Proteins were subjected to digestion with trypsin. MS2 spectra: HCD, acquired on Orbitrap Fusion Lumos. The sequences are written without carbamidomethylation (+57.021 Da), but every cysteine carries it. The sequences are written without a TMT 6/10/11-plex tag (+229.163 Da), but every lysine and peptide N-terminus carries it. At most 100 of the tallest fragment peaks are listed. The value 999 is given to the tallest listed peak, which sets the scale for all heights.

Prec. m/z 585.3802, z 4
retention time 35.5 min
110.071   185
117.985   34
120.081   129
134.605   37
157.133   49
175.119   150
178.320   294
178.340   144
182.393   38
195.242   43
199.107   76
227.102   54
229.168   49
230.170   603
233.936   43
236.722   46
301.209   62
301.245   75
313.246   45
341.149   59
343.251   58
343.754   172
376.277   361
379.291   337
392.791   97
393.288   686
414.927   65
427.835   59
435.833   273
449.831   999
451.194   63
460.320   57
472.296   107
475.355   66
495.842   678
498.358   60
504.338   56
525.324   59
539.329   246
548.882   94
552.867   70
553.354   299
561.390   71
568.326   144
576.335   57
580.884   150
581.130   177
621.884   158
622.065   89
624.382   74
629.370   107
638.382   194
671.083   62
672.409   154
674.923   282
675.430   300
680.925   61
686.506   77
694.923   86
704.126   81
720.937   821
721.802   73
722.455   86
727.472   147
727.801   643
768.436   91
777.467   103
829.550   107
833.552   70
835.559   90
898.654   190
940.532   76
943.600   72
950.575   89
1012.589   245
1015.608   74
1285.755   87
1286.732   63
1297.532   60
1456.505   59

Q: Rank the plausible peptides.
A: VKVLPTHDASKVK, 99%

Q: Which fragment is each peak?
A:
m/z 110.07: H immonium
m/z 199.11: internal-PT
m/z 230.17: tag ion
m/z 301.25: a1
m/z 343.75: b2^2
m/z 376.28: y1
m/z 393.29: b3^2
m/z 414.93: y7^3
m/z 449.83: b4^2
m/z 451.19: internal-PTHD
m/z 460.32: y4^2
m/z 495.84: y5^2
m/z 498.36: b5^2
m/z 548.88: b6^2
m/z 553.35: y6^2
m/z 580.88: precursor-H2O^4
m/z 581.13: precursor-NH3^4
m/z 621.88: y7^2
m/z 622.07: b11^3
m/z 672.41: y8^2
m/z 674.92: b8^2
m/z 675.43: b8^2 M+1
m/z 686.51: b2
m/z 720.94: y9^2
m/z 898.65: b4